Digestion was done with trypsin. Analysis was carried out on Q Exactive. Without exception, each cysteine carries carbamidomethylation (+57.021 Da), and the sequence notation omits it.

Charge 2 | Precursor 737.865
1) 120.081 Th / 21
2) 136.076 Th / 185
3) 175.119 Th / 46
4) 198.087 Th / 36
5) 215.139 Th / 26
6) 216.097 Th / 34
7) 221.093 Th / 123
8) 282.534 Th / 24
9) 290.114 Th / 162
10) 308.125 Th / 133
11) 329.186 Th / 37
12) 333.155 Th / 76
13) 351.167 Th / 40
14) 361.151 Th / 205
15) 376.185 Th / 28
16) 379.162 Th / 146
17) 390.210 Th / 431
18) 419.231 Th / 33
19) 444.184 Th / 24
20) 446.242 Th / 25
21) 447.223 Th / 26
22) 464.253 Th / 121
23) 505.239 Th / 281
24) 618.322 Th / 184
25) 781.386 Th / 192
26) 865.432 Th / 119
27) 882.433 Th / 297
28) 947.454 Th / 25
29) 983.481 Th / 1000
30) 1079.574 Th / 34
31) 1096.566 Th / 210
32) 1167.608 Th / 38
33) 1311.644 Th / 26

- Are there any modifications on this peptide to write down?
  Reportable modification: yes; deamidation on N10.

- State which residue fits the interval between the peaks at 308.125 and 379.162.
  The gap amounts to 71.037; the matching residue is alanine (A) at residue mass 71.037.

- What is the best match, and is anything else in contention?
  YGSAITTYLN[+0.9840]GSAR
Reliability: confident, 99%

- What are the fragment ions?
  175.119	y1
390.210	y4
505.239	y5
618.322	y6
781.386	y7
882.433	y8
983.481	y9
1096.566	y10
1167.608	y11
221.093	b2
308.125	b3
379.162	b4
290.114	b3-H2O
361.151	b4-H2O
351.167	a4
198.087	int GSA-H2O
215.139	int IT
216.097	int GSA
136.076	Imm-Y

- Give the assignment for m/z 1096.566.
  The ion y10 gives the peak at m/z 1096.566; it corresponds to the last 10 residues (ITTYLNGSAR), charge 1+.

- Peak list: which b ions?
  b2, b3 and b4.

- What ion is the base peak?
  The ion at m/z 983.481 is y9, corresponding to the last 9 residues (TTYLNGSAR), charge 1+.